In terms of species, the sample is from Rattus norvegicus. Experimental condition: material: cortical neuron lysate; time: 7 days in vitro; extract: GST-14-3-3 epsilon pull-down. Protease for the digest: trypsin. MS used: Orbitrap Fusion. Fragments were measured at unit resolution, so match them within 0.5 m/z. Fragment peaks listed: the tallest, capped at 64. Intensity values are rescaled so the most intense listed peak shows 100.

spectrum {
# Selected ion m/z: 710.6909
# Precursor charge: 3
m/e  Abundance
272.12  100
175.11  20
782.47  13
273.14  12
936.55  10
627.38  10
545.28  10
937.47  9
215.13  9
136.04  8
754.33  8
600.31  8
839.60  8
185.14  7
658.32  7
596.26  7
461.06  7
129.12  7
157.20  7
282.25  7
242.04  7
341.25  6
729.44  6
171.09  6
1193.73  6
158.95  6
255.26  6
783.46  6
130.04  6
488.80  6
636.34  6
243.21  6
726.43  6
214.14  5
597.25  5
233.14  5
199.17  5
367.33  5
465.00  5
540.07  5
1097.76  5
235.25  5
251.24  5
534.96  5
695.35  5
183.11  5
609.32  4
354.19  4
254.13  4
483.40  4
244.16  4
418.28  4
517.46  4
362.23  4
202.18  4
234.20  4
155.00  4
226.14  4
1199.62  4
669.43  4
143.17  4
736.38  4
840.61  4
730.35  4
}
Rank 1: IETDHWPGPPSLAAIGTDPR (very high, 99%)
Formula: C95H144N26O30 | Intensity explained: 40% | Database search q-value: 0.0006 | Measured neutral mass: 2129.051 Da | Residues the ladder does not order: I1-H5, W6-G8, P9-S11, L12-A13, G16-D18
Peak labels: 175.11 = y1, 215.13 = a2, 254.13 = y2-H2O, 272.12 = y2, 545.28 = y5, 596.26 = b5, 609.32 = b11++, 658.32 = y6, 729.44 = y7, 730.35 = y7 M+1, 782.47 = b6 or y8-H2O, 936.55 = b8